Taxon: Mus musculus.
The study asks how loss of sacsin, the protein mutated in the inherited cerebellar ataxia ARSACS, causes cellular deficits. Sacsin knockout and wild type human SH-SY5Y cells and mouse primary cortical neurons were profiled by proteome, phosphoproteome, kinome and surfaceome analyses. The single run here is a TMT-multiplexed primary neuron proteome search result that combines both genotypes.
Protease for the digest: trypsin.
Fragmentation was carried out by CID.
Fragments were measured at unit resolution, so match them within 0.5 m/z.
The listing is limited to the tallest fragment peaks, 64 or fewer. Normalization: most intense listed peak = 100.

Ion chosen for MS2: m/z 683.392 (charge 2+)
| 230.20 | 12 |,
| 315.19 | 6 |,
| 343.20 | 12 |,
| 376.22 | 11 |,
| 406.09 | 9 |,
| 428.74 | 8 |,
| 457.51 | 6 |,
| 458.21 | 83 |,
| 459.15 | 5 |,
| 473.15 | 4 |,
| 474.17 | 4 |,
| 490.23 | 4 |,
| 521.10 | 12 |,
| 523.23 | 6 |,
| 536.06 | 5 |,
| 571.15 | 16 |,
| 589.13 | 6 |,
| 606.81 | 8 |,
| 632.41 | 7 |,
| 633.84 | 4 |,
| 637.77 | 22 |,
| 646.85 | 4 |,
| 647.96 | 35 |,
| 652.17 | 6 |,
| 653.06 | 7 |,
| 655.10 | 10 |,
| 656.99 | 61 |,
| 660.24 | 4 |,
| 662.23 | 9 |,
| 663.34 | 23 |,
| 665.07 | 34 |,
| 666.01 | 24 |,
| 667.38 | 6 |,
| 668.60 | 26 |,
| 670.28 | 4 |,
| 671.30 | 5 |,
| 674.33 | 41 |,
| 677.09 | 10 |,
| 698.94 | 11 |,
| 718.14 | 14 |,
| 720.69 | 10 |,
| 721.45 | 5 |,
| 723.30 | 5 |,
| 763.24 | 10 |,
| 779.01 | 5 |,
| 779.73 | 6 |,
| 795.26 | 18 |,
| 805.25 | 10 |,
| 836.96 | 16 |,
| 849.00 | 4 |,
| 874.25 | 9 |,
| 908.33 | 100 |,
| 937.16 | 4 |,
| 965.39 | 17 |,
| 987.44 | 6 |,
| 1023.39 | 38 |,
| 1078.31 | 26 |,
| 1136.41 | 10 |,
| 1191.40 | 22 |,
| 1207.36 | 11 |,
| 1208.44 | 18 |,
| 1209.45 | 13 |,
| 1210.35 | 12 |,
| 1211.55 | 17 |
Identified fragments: a1 315.19 | b1 343.20 | b2 458.21 | b2 isotope 459.15 | b3 571.15 | y5 647.96 | p-H2O++ 674.33 | b4 718.14 | y6 795.26 | b5 805.25 | y7 908.33 | b6 965.39 | y8 1023.39 | b7 1078.31 | b8 1191.40
Likeliest peptide: [TMT6plex]-LDLFSC[Carbamidomethyl]LLR (firm)
Molecular formula: C59[13C]4H105N14[15N]O16S; Intensity explained: 45%; Backbone bonds with an ion: 8 of 8; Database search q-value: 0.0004; Measured neutral mass: 1364.769 Da; Residues whose order the peaks leave open: none